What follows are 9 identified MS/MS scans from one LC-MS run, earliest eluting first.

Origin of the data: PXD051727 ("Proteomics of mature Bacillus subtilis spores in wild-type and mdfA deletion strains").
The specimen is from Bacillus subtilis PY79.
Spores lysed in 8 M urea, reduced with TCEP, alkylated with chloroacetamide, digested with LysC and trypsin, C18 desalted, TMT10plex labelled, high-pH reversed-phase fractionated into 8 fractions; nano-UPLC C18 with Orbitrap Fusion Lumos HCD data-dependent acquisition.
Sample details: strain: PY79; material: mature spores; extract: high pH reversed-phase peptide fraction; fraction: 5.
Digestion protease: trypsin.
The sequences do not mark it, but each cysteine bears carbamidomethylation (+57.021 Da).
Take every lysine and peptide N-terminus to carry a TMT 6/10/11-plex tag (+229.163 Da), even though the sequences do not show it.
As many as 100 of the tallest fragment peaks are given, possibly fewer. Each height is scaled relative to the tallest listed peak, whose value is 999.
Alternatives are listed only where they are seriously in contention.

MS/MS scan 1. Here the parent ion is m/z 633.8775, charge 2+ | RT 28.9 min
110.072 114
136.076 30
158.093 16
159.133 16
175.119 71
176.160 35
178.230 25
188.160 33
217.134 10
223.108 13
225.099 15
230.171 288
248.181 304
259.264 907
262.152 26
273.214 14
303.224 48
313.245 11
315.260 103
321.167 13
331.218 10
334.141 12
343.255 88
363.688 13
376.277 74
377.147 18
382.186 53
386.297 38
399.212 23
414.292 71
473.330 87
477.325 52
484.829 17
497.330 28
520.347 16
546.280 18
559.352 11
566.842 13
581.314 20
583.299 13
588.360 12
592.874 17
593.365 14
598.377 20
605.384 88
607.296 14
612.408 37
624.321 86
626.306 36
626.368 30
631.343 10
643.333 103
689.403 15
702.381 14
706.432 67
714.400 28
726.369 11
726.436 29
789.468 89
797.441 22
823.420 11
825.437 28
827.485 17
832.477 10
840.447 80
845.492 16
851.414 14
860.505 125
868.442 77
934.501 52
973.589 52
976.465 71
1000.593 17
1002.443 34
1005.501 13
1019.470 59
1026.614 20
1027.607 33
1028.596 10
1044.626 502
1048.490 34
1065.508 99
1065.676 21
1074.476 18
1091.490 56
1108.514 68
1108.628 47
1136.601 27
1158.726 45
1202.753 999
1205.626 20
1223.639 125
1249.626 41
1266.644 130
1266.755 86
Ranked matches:
1) LAM(ox)TQTK | high, 90%
Error: -1.1 ppm
Matched intensity: 20%
Taxon: Bacillus subtilis
Order not shown by the fragments: none
Ion assignments: tag ion 230.17, y6-64 860.51, a1 315.26, y5-64 789.47, y3 605.38, b1 343.26, parent 1266.76, y1 376.28, b2 414.29, y4 706.43, y2 477.33, a2 386.30, b5-64 726.44, b3-64 497.33, b4-64 598.38, b6-64 827.49, y4-17 689.40, y3-17 588.36

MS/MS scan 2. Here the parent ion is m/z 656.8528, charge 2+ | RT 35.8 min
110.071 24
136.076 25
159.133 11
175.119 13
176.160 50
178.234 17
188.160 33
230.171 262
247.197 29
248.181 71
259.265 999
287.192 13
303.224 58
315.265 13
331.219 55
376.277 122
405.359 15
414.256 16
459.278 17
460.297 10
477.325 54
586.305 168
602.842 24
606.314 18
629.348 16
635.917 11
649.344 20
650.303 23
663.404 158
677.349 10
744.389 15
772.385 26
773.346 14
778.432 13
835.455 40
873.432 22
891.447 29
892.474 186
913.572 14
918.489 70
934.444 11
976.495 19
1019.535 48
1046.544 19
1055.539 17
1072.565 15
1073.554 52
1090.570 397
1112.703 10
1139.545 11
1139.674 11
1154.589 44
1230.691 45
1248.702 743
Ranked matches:
1) TM(ox)GDWTK | high, 90%
Error: +0.9 ppm
Matched intensity: 26%
Taxon: Bacillus subtilis
Order not shown by the fragments: none
Ion assignments: tag ion 230.17, b4-64 586.31, y3 663.40, y1 376.28, y6-64 918.49, a1 303.22, b1 331.22, y2 477.33, y5 835.46, b5-64 772.39, b4 650.30, b6-64 873.43, b2-64 414.26, y4 778.43, y2-17 460.30

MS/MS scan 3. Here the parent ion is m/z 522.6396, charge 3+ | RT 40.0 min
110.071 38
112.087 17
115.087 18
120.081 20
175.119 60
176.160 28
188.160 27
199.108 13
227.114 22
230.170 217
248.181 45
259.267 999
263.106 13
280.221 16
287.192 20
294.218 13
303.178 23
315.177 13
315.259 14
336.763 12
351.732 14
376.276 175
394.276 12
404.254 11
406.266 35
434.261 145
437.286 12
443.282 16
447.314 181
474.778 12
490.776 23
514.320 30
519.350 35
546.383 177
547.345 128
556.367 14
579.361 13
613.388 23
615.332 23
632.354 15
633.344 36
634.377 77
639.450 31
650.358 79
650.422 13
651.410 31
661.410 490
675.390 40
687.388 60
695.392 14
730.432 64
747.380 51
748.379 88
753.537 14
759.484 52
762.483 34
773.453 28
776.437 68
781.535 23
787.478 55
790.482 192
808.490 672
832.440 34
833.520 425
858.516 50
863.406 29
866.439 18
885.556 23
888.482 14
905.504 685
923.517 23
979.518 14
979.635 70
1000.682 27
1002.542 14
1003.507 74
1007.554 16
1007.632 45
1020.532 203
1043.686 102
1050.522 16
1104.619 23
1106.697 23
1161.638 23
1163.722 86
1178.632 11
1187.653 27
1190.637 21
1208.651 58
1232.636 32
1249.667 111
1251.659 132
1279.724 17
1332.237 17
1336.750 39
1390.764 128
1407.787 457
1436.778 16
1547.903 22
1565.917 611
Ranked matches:
1) GFISRDDVAK | very high, 99%
Error: -0.6 ppm
Matched intensity: 42%
Taxon: Bacillus subtilis
Order not shown by the fragments: none
Ion assignments: b6 905.50, parent 1565.92, y4 661.41, tag ion 230.17, b7 1020.53, b5 790.48, y2 447.31, y3 546.38, y1 376.28, b2 434.26, b3 547.35, b4 634.38, b7-17 1003.51, y5 776.44, a3 519.35, a2 406.27, a5 762.48, b5-17 773.45, b9 1190.64, b1 287.19, imm F 120.08, y9 1279.72, imm R-17 112.09, b6-17 888.48, y7-17 1002.54

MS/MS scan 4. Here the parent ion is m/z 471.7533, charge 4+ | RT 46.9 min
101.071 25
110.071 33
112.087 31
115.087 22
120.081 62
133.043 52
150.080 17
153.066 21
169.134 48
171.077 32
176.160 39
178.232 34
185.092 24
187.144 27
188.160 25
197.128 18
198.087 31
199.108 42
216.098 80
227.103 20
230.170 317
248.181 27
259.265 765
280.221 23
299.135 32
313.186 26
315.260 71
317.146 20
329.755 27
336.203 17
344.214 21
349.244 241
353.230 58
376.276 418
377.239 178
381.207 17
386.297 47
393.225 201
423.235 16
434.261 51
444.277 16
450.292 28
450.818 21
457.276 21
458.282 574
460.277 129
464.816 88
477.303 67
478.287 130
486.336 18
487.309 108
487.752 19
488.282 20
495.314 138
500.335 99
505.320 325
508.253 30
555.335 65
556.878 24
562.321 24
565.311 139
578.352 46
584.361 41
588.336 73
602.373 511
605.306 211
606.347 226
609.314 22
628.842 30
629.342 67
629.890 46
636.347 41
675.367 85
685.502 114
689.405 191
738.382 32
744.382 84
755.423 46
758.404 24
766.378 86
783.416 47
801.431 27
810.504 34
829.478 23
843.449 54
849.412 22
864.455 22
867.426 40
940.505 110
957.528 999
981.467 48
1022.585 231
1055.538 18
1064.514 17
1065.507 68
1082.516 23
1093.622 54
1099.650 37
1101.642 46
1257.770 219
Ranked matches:
1) FTQCTNTISPEK | very high, 99%
Error: -1.2 ppm
Matched intensity: 36%
Taxon: Bacillus subtilis
Order not shown by the fragments: none
Ion assignments: y3 602.37, y1 376.28, y2 505.32, tag ion 230.17, a1 349.24, b3 606.35, y4 689.41, b1 377.24, b2 478.29, b2-18 460.28, y2-18 487.31, b4 766.38, b3-18 588.34, imm F 120.08, imm C(cam) 133.04, b6 981.47, a3 578.35, y3-18 584.36, b5 867.43, a4 738.38, int. TNT-18 299.14, a2 450.29, imm Q 101.07, b7 1082.52, b5-18 849.41, int. TNT 317.15, y4-18^2 336.20, b7-18 1064.51

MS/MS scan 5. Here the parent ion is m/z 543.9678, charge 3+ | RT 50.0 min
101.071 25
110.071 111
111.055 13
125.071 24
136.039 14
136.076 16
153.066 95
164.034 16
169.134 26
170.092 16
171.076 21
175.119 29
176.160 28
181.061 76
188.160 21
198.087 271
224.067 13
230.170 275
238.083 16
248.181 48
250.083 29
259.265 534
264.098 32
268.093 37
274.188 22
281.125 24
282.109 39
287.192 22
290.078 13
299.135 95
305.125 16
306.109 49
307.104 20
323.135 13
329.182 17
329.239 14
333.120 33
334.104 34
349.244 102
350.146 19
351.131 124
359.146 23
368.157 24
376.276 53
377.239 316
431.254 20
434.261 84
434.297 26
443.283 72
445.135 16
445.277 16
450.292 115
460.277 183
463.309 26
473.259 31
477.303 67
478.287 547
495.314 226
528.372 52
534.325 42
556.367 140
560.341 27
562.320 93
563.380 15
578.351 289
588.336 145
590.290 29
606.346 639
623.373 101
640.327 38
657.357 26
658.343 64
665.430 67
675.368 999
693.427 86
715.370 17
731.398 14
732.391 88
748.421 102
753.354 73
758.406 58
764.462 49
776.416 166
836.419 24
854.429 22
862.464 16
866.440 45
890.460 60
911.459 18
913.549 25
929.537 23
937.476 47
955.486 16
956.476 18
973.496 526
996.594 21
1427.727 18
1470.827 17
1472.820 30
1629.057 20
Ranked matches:
1) VNLHAIYAETNR | high, 90%
Error: -1.3 ppm
Matched intensity: 13%
Taxon: Bacillus subtilis
Order not shown by the fragments: A8-N11
Ion assignments: tag ion 230.17, b3 556.37, imm H 110.07, b4 693.43, y6 753.35, b2 443.28, a4 665.43, a3 528.37, b5 764.46, y8 937.48, y7 866.44, y1 175.12, y5 590.29, imm Y 136.08, b1 329.24

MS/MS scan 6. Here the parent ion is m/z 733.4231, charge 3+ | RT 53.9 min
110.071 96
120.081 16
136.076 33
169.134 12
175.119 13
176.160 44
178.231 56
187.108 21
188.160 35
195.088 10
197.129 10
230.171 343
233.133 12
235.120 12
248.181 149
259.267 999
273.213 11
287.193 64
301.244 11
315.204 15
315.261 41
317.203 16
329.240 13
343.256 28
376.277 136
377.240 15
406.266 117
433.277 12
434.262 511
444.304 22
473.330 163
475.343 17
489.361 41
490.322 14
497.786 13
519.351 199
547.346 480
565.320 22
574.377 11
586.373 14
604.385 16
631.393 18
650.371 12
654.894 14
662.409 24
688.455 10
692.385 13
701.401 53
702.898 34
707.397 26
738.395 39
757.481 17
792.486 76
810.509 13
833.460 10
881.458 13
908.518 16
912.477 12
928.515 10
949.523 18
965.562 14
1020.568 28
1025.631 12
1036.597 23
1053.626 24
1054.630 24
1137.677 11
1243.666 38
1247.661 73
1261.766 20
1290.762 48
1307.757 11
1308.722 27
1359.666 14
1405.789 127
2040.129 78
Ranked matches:
1) VYSAGIEAHGLNPNAVK | high, 90%
Error: +9.7 ppm
Matched intensity: 15%
Taxon: Bacillus subtilis
Order not shown by the fragments: Y2-A4, I6-E7, H9-N12, P13-A15
Ion assignments: tag ion 230.17, y1 376.28, imm H 110.07, imm Y 136.08, b8 1020.57, b5 707.40, b7 949.52, y2 475.34, y5 757.48, b1 329.24, b4 650.37, a1 301.24

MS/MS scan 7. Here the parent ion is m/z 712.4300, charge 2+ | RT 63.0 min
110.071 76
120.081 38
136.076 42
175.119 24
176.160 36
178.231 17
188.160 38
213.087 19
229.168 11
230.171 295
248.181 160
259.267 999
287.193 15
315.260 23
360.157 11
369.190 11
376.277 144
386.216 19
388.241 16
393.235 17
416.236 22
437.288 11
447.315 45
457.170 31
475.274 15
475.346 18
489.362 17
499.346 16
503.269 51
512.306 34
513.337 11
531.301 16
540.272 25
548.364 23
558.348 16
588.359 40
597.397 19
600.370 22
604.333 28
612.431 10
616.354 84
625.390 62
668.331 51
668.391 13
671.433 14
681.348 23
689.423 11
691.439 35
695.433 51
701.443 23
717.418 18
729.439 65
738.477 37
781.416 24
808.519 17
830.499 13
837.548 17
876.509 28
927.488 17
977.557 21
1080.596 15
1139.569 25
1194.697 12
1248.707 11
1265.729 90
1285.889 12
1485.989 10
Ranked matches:
1) GESLIFTAK | high, 95%
Error: -2.4 ppm
Matched intensity: 30%
Order not shown by the fragments: none
Ion assignments: tag ion 230.17, y1 376.28, b4 616.35, b5 729.44, y4 695.43, b3 503.27, y2 447.32, a4 588.36, imm F 120.08, b6 876.51, y3 548.36, a5 701.44, b2 416.24, b7 977.56, y5 808.52, a2 388.24, b1 287.19, a3 475.27

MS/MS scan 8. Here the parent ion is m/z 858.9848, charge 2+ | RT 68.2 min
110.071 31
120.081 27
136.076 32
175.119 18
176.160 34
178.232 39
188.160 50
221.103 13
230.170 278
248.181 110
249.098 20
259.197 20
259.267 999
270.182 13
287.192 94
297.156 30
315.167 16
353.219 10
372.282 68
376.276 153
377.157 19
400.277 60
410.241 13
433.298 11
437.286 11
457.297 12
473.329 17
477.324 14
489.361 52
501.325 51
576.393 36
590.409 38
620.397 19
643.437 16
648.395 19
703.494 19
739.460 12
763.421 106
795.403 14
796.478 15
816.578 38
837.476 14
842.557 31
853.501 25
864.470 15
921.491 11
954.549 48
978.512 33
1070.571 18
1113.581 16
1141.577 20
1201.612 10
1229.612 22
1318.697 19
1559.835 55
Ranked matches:
1) GITFDTGGYSIK | very high, 99%
Error: +2.9 ppm
Matched intensity: 41%
Taxon: Bacillus subtilis
Order not shown by the fragments: none
Ion assignments: tag ion 230.17, y1 376.28, b5 763.42, b1 287.19, a2 372.28, b2 400.28, y2 489.36, b3 501.33, y7 954.55, y3 576.39, b8 978.51, imm Y 136.08, imm F 120.08, y6 853.50, a1 259.20, b9 1141.58, a4 620.40, b4 648.40, a3 473.33, a9 1113.58, y5 796.48, b6 864.47, y4 739.46, b7 921.49

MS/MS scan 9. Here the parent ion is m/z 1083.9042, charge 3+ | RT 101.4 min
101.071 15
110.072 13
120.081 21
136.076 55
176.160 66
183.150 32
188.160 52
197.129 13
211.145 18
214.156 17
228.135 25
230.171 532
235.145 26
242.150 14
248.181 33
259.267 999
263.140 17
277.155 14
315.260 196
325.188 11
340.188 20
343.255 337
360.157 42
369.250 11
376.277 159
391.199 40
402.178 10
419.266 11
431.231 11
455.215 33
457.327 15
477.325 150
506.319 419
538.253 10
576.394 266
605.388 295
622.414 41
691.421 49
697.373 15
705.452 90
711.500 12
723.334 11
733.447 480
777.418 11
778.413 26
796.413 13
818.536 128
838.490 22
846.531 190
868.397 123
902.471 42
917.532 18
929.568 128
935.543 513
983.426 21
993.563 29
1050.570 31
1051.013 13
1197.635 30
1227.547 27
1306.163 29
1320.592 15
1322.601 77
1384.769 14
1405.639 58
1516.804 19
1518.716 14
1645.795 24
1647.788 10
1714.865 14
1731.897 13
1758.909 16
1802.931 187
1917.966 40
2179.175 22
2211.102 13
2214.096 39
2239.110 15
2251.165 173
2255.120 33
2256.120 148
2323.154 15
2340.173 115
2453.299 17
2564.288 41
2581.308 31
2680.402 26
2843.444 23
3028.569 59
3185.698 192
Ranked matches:
1) LYVQIM(ox)PLEDANTYRFDPFDVTK | very high, 99%
Error: +2.3 ppm
Matched intensity: 67%
Taxon: Bacillus subtilis
Order not shown by the fragments: P7-E9, N12-T13, Y14-R15
Ion assignments: tag ion 230.17, y6 935.54, b4 733.45, b2 506.32, b1 343.26, b3 605.39, y3 576.39, a1 315.26, b5 846.53, y13 1802.93, b17-64 2251.17, y1 376.28, y2 477.33, a5 818.54, b6-64 929.57, y18-64 2340.17, a4 705.45, imm Y 136.08, y4 691.42, int. FDP 360.16, int. YVQ 391.20, y14 1917.97, int. PLED 455.22, int. PL-28 183.15, y7 1050.57, y20-64 2581.31, y8 1197.64, b6 993.56, y21-64 2680.40, int. YV-28 235.15, int. VQ 228.14, y22-64 2843.44, y5 838.49, imm F 120.08, int. PLE 340.19, y10 1516.80, int. PL 211.15, y6-18 917.53, int. YV 263.14, int. QI-28 214.16, imm Q 101.07, y12-17 1714.87, int. QI 242.15, y12 1731.90